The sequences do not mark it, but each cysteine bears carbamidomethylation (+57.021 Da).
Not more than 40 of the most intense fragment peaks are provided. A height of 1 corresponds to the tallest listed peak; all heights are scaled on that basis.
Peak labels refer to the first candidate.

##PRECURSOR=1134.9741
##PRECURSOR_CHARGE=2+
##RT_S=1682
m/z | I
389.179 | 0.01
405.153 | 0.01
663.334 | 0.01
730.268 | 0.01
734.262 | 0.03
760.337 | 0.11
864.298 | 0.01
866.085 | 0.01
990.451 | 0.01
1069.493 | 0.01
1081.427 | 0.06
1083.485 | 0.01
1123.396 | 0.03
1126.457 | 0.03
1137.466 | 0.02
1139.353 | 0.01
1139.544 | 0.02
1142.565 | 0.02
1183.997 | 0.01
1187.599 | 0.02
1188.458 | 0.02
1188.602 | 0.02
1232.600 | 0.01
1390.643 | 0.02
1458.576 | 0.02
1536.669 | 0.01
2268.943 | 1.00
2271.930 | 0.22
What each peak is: 760.337 (y(6)+) | 389.179 (b(4)+) | 734.262 (b(7)+ +DDD) | 1188.458 (b(11)+) | 1126.457 (p-NH3++) | 2268.943 (p+)
ID: GTMVDDDEPLDGTYPTEEER
Certainty: about even

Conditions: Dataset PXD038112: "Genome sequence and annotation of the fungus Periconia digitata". The sample originates from Periconia digitata. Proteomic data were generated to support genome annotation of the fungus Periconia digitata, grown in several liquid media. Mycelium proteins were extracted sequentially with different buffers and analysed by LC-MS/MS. Digestion: trypsin. Instrument = timsTOF Pro.